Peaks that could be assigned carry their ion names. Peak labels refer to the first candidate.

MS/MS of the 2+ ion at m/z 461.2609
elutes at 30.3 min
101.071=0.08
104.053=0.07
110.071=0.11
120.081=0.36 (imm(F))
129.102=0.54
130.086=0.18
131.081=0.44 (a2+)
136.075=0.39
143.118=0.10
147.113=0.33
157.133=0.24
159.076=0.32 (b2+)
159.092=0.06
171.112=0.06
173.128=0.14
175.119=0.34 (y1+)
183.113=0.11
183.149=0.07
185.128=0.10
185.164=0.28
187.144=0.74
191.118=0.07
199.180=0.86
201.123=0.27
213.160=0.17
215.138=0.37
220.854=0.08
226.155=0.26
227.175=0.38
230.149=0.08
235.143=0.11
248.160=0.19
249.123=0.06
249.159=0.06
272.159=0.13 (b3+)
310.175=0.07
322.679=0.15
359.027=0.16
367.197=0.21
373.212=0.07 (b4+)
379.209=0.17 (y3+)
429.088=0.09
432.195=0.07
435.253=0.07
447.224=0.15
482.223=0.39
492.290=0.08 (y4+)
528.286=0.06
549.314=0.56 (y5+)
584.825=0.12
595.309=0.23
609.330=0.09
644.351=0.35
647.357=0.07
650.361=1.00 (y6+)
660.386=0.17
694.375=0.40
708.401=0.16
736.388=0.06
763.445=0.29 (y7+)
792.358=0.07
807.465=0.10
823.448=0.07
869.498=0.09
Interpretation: SAITGLGFR (99%)
Formula: C41H68N12O12; Monoisotopic mass: 920.5080 Da; Mass error: -0.8 ppm

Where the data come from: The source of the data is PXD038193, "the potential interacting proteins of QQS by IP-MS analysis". The sample derives from Arabidopsis thaliana. Proteins were subjected to digestion with trypsin. Acquisition: HCD on LTQ.